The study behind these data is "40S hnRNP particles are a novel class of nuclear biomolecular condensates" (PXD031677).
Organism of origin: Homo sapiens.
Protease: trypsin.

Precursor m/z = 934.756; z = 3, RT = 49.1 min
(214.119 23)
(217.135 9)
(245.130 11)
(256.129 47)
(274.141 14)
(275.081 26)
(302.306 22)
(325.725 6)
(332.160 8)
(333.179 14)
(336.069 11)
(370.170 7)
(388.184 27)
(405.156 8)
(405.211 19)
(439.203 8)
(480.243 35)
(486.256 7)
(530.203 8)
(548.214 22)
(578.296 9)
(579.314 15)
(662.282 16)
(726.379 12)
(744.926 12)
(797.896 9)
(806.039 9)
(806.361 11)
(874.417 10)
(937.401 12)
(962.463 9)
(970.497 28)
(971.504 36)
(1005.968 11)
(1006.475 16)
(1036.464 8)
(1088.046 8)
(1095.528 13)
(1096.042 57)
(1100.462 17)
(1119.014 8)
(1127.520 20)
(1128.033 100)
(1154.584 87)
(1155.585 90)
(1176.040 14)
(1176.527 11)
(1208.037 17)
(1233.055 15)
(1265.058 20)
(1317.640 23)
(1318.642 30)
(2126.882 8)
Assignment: SSVNC(cam)PFSSQ(deam)DM(ox)KYPSPFFVFGEK
ID confidence: moderate
Not ruled out: n/a
Peak labels: {"1128.03": "y19^2", "1155.59": "y10 13C", "1154.58": "y10", "256.13": "b3-H2O", "480.24": "y4", "1318.64": "y11 13C", "970.50": "y8", "388.18": "b4", "275.08": "internal NC(cam)", "214.12": "internal VN", "1317.64": "y11", "548.21": "b5", "1265.06": "y21^2", "1208.04": "y20^2", "1006.48": "y17^2 13C", "1233.06": "y21-CH4SO^2", "579.31": "y5", "1176.04": "y20-CH4SO^2", "333.18": "y3", "274.14": "b3", "726.38": "y6", "1005.97": "y17^2", "245.13": "internal PF", "962.46": "y16^2", "217.14": "internal PF-CO", "1119.01": "y19-H2O^2", "405.16": "internal C(cam)PF", "332.16": "internal PFS", "530.20": "b5-H2O", "439.20": "internal M(ox)KY", "370.17": "b4-H2O"}